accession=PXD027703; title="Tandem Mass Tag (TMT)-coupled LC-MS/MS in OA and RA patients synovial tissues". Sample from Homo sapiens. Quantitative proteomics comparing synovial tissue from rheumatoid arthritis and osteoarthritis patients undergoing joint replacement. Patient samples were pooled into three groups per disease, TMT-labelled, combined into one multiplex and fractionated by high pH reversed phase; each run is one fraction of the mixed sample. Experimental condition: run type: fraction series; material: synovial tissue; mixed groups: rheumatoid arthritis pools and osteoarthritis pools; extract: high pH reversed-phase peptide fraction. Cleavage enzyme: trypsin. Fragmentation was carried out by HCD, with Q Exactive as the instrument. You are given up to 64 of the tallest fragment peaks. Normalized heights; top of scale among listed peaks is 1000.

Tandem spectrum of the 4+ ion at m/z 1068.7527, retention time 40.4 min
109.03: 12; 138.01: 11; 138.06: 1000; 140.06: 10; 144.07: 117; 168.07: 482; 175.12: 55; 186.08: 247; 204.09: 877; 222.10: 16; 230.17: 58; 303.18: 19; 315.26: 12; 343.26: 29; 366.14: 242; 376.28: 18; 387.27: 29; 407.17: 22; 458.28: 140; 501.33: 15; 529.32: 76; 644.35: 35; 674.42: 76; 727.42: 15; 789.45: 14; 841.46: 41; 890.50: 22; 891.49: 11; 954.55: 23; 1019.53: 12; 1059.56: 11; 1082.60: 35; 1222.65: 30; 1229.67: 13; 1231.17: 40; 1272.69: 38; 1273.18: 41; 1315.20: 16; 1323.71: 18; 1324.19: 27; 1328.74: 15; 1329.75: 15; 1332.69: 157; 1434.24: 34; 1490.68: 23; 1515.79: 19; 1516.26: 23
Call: (+229.16)-LDAPTNLQFVNETDSTVLVR plus an N-glycan near 1810 Da; its composition is open, taking the precursor as the M+1 isotope peak
Confidence: 90%
Neutral mass: 4270.982 Da
Explained peaks: 138.06 [ox HexNAc fragment], 144.07 [ox HexNAc fragment], 168.07 [ox HexNAc-2H2O], 175.12 [y1], 186.08 [ox HexNAc-H2O], 204.09 [ox HexNAc], 230.17 [whole tag], 315.26 [a1], 343.26 [b1], 366.14 [ox HexHexNAc], 387.27 [y3], 458.28 [b2], 501.33 [a3], 529.32 [b3], 674.42 [y6], 727.42 [b5], 789.45 [y7], 841.46 [b6], 890.50 [y8], 954.55 [b7], 1019.53 [y9], 1082.60 [b8], 1229.67 [b9], 1231.17 [Y0++], 1328.74 [b10], 1329.75 [b10 13C], 1332.69 [Y1++], 1434.24 [Y2++]